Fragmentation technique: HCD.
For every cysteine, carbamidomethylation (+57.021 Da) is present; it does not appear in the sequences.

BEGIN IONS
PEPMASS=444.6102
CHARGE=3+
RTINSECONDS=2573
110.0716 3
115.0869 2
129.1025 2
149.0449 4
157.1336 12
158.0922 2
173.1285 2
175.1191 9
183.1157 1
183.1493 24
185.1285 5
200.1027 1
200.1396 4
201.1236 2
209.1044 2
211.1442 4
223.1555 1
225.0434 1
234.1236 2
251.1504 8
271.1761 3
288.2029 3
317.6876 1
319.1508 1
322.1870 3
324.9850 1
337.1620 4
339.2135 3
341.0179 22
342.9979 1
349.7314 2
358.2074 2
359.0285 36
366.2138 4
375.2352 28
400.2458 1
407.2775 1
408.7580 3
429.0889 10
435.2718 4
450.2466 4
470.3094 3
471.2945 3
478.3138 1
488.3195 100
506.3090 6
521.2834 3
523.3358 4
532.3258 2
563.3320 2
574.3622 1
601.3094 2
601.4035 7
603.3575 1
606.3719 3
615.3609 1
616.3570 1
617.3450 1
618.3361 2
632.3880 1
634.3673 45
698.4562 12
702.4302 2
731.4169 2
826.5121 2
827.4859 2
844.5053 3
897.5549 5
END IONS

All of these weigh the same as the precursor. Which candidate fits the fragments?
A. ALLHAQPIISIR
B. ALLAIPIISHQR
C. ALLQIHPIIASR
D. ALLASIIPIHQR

A = ALLHAQPIISIR.

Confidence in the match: very high, 99%
Interpreted peaks:
  488.3195 y4
  634.3673 b6
  375.2352 y3
  183.1493 int. PI-CO
  157.1336 a2
  698.4562 y6
  175.1191 y1
  251.1504 int. LH
  601.4035 y5
  506.3090 b5
  897.5549 y8
  185.1285 b2
  211.1442 int. PI
  366.2138 b7++
  435.2718 b4
  450.2466 int. LHAQ
  337.1620 int. HAQ
  844.5053 b8
  322.1870 int. LHA
  110.0716 imm H
  271.1761 y2-NH3
  471.2945 y4-NH3
  470.3094 y4-H2O
  288.2029 y2
  606.3719 a6
  827.4859 b8-NH3
  201.1236 int. IS
  173.1285 int. IS-CO
  349.7314 y6++
  358.2074 y3-NH3
  826.5121 y7
  731.4169 b7
  209.1044 int. HA
  158.0922 y1-NH3
  407.2775 a4
  200.1027 int. AQ
  617.3450 b6-NH3
  616.3570 b6-H2O
  223.1555 int. LH-CO
  478.3138 a5
  317.6876 b6++